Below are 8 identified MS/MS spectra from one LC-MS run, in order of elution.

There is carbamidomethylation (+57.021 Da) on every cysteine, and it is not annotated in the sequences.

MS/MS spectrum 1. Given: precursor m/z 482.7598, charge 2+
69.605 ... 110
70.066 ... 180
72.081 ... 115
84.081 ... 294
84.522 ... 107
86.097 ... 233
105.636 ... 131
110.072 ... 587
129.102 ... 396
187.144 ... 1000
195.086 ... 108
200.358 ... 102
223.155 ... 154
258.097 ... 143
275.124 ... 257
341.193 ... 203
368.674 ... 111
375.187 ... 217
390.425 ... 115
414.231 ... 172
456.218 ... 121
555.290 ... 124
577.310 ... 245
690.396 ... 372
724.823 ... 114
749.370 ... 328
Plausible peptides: {"HHIMLSAR": "90%"}
Formula: C41H69N15O10S | Monoisotopic mass: 963.5073 Da | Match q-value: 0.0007 | Precursor neutral mass: 963.505 Da
Interpreted peaks:
imm. L/I 86.10
imm. H 110.07
b2 275.12
y7++ 414.23
y5 577.31
y6 690.40

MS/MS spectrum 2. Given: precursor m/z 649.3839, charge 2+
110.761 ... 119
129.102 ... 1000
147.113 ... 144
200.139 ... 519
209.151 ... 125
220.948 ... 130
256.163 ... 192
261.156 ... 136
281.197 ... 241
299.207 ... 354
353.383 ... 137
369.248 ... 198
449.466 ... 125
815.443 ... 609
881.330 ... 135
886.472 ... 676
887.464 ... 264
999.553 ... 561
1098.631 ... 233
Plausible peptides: {"AKVIAGAANNQLK": "90%"}
Formula: C56H100N18O17 | Monoisotopic mass: 1296.7514 Da | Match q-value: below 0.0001 | Precursor neutral mass: 1296.753 Da
Interpreted peaks:
y1-H2O 129.10
y1 147.11
b2 200.14
b3-H2O 281.20
b3 299.21
y8 815.44
y9 886.47
y10 999.55
y11 1098.63

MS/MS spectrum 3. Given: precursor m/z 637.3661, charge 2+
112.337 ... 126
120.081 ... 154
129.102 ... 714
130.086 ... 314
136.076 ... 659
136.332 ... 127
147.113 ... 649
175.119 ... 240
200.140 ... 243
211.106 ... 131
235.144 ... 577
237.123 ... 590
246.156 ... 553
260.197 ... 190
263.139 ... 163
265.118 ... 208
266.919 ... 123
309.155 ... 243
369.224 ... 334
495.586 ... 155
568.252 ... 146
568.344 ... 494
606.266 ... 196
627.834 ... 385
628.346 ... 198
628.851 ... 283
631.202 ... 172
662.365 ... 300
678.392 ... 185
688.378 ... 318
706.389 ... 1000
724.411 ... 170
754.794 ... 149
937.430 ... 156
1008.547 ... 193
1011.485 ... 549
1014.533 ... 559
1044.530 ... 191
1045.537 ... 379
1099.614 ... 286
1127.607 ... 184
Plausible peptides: {"LRSFTTPPNLK": "90%"}
Formula: C58H96N16O16 | Monoisotopic mass: 1272.7190 Da | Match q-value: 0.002 | Precursor neutral mass: 1272.718 Da
Interpreted peaks:
imm. F 120.08
y1-H2O 129.10
y1-NH3 130.09
y1 147.11
y2 260.20
internal PPN 309.16
y5 568.34
p-NH3++ 628.85
a6 678.39
b6-H2O 688.38
b6 706.39
b9 1014.53

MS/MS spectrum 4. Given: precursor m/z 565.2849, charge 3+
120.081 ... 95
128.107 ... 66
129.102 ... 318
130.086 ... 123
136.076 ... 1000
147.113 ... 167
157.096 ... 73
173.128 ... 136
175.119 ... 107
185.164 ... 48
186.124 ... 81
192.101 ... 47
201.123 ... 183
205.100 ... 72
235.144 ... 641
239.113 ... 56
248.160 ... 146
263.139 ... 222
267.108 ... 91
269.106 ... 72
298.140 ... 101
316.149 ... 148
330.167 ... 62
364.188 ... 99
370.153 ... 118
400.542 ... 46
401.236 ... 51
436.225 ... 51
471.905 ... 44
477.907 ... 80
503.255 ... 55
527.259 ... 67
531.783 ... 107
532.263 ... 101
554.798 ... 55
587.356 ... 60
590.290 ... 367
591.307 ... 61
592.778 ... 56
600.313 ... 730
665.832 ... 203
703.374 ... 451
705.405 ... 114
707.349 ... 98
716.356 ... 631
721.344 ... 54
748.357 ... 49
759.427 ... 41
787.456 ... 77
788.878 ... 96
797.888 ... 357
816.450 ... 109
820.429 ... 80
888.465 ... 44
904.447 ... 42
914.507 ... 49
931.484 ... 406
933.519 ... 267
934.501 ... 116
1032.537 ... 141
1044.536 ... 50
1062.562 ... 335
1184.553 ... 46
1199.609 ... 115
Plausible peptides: {"VYTMHEIDRLGMTK": "99%"}
Formula: C73H120N20O22S2 | Monoisotopic mass: 1692.8327 Da | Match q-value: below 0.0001 | Precursor neutral mass: 1692.833 Da
Interpreted peaks:
y1-H2O 129.10
y1-NH3 130.09
imm. Y 136.08
y1 147.11
a2 235.14
internal HE-CO 239.11
y2 248.16
b2 263.14
internal HE 267.11
internal MH 269.11
b3 364.19
internal TMH 370.15
y4 436.23
y12+++ 477.91
y9++ 531.78
y13+++ 532.26
y10-H2O++ 591.31
y10++ 600.31
y11++ 665.83
y6 705.41
y12-H2O++ 707.35
y12++ 716.36
y13-H2O++ 788.88
y13++ 797.89
y7 820.43
y8 933.52
y9 1062.56
y10 1199.61

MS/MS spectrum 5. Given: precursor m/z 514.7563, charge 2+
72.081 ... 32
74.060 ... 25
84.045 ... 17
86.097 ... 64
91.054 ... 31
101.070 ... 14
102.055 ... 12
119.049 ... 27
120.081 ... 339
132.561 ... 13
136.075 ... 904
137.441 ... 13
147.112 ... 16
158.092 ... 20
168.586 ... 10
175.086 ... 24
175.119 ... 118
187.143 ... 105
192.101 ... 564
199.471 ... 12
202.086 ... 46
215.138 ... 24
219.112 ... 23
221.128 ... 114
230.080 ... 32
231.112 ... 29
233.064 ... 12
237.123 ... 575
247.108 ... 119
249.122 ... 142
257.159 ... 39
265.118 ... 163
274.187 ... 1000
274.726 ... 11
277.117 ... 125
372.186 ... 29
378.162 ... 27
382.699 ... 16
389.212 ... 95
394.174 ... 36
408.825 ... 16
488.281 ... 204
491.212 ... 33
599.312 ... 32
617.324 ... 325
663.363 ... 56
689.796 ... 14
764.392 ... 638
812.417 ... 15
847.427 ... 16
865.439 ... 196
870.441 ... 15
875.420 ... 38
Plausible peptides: {"YTFEVDVR": "99%"}
Formula: C47H69N11O15 | Monoisotopic mass: 1027.4975 Da | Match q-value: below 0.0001 | Precursor neutral mass: 1027.498 Da
Interpreted peaks:
imm. V 72.08
imm. T 74.06
imm. E-H2O 84.05
imm. E 102.06
imm. F 120.08
imm. Y 136.08
y1-NH3 158.09
y1 175.12
internal TF-CO 221.13
internal TF-H2O 231.11
a2 237.12
b2-H2O 247.11
internal TF 249.12
y2-NH3 257.16
b2 265.12
y2 274.19
internal FE 277.12
y3-NH3 372.19
internal TFE 378.16
y6++ 382.70
y3 389.21
b3-H2O 394.17
y4 488.28
internal FEVD 491.21
y5-H2O 599.31
y5 617.32
y6 764.39
y7-H2O 847.43
y7 865.44

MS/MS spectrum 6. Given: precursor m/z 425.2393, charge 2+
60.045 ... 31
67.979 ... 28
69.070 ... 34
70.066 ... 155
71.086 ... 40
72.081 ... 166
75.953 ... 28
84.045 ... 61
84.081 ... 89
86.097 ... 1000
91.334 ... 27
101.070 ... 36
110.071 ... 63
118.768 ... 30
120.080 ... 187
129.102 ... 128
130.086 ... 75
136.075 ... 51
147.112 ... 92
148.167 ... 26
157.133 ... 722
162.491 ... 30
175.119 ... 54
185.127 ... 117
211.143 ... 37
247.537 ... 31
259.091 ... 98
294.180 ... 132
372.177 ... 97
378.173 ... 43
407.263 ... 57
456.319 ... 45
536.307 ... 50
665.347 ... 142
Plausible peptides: {"ALEELFK": "99%"}
Formula: C40H64N8O12 | Monoisotopic mass: 848.4644 Da | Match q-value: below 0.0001 | Precursor neutral mass: 848.464 Da
Interpreted peaks:
imm. E-H2O 84.05
imm. K-NH3 84.08
imm. L/I 86.10
imm. F 120.08
y1-H2O 129.10
y1-NH3 130.09
y1 147.11
a2 157.13
b2 185.13
internal EE 259.09
y2 294.18
internal LEE 372.18
y3 407.26
y4 536.31
y5 665.35

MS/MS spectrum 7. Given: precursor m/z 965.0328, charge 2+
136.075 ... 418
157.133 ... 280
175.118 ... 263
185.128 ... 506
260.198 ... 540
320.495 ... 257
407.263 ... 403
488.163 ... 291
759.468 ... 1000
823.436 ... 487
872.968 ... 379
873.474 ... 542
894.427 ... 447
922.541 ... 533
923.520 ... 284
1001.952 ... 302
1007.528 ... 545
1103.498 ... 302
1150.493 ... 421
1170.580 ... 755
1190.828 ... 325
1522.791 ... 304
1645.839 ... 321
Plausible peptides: {"IAVSGGGTGGHIYPALAFIK": "90%"}
Formula: C90H141N23O24 | Monoisotopic mass: 1928.0520 Da | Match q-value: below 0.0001 | Precursor neutral mass: 1928.051 Da
Interpreted peaks:
imm. Y 136.08
a2 157.13
b2 185.13
y2 260.20
y3 407.26
y7 759.47
y17++ 823.44
y18++ 872.97
y18++ iso1 873.47
b11 894.43
y8 922.54
b12 1007.53
b13 1170.58
b17 1522.79
y17 1645.84

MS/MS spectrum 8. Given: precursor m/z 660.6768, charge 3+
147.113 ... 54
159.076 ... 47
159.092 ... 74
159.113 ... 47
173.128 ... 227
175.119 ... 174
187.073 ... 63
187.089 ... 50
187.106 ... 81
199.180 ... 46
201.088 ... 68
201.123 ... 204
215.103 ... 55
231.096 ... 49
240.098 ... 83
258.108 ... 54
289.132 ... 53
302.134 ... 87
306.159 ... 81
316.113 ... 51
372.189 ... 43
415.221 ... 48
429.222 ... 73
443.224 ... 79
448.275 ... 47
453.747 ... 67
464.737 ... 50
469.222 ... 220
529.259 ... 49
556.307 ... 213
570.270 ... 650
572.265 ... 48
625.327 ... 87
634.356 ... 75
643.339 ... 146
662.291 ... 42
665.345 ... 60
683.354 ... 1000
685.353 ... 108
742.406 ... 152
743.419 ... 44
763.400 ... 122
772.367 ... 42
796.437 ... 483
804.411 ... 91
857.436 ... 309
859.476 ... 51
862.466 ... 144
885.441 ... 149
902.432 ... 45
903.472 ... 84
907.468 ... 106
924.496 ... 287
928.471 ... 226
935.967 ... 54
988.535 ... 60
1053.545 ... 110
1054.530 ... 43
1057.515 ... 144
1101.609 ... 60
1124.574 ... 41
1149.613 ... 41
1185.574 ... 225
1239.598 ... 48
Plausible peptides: {"SIVTEATETSVVEWSTLK": "90%"}
Formula: C87H142N20O32 | Monoisotopic mass: 1979.0099 Da | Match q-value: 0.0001 | Precursor neutral mass: 1979.009 Da
Interpreted peaks:
y1 147.11
imm. W 159.09
a2 173.13
b2 201.12
y4 448.28
y5 634.36
y6 763.40
y7 862.47
y10 1149.61
Apparently also in the isolation window: KQDALSVDAEQILTYMR, 3+, precursor 661.01. Ions: y1 175.12, y2 306.16, b3 372.19, b4 443.22, y3 469.22, b5 556.31, y4 570.27, b6 643.34, y5 683.35, b7 742.41, y6 796.44, b8 857.44, y7 924.50, b9 928.47, y8 1053.55, b10 1057.52, y9 1124.57, b11 1185.57, y10 1239.60

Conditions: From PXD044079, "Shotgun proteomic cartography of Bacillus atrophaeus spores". Organism of origin: Bacillus atrophaeus ATCC 9372. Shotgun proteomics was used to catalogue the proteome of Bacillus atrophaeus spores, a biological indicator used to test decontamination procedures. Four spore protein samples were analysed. Sample details: strain: ATCC 9372; material: spores; extract: SDS-PAGE single band, trypsin digest. The sample was digested using trypsin. Acquisition was done on Q Exactive HF.